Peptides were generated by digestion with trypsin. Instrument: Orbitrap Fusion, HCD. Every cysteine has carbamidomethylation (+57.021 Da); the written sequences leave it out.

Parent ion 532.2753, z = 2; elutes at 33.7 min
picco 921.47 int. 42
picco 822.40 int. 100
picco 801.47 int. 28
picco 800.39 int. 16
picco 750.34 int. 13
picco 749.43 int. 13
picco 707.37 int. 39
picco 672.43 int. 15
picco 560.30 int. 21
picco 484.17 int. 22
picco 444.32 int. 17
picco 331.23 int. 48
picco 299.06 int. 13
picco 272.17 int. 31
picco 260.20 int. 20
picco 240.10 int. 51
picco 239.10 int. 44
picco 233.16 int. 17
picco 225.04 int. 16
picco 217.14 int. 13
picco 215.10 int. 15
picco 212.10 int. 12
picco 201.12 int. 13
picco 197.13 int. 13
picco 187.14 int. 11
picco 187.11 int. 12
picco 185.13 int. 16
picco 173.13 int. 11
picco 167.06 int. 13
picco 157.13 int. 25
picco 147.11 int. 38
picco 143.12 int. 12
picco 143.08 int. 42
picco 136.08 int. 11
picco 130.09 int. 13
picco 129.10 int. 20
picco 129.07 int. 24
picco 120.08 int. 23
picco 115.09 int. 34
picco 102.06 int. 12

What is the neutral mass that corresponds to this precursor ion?
A neutral mass of 1062.536 Da follows from (m/z − 1.00728) × 2.

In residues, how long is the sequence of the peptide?
Peptide length = 10 residues.

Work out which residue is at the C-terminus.
Lysine, symbol K.

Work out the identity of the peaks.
{"y1": 147.11, "y5": 560.30, "y6": 707.37, "y7": 822.40, "y8": 921.47, "b2": 143.08, "y1-H2O": 129.10, "y1-NH3": 130.09, "a2": 115.09, "immonium F": 120.08}

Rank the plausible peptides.
AAVDFANIDK
Confidence: 0.99
Alternative assignments: none

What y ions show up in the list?
y1, y5, y6, y7 and y8.

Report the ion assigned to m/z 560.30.
Ion y5 is the peak at m/z 560.30: the last 5 residues (ANIDK), charge 1+.

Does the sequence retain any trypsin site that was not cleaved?
Count: 0.

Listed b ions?
b2.